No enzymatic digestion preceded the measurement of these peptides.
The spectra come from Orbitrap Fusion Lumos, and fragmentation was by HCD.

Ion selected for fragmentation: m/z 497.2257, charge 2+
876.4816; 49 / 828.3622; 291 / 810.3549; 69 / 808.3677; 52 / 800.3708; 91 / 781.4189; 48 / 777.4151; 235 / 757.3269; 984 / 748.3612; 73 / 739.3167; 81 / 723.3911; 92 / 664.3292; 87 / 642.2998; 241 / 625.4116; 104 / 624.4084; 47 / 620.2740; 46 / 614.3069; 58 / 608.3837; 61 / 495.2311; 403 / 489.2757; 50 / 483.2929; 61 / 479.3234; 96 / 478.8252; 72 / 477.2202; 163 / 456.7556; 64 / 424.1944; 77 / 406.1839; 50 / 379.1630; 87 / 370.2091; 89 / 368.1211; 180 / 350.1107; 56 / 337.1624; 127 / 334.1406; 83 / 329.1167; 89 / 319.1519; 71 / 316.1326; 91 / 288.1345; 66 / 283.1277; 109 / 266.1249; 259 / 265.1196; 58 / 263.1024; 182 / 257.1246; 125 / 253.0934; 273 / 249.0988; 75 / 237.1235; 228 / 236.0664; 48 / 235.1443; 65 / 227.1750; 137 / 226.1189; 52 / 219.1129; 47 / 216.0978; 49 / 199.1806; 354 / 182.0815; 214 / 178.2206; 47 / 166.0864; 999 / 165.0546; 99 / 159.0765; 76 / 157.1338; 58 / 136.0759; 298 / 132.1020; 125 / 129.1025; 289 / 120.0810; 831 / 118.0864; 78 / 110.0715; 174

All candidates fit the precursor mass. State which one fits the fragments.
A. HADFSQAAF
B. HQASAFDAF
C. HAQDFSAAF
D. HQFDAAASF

Select B (HQASAFDAF). A count of matched b and y ions gives 5 for A, 10 for B, 6 for C and 3 for D.

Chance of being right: 99%
Explained peaks:
immonium H: 110.07
immonium F: 120.08
int. AS: 159.08
y(1): 166.09
y(2)-H2O: 219.11
y(2): 237.12
b(2)-NH3: 249.10
int. FD: 263.10
b(2): 266.12
b(3)-H2O: 319.15
y(3)-H2O: 334.14
b(3): 337.16
b(7)^2+: 379.16
b(4)-H2O: 406.18
b(4): 424.19
b(5)-H2O: 477.22
b(5): 495.23
a(6): 614.31
b(6): 642.30
b(7)-H2O: 739.32
b(7): 757.33
a(8): 800.37
b(8)-H2O: 810.35
b(8): 828.36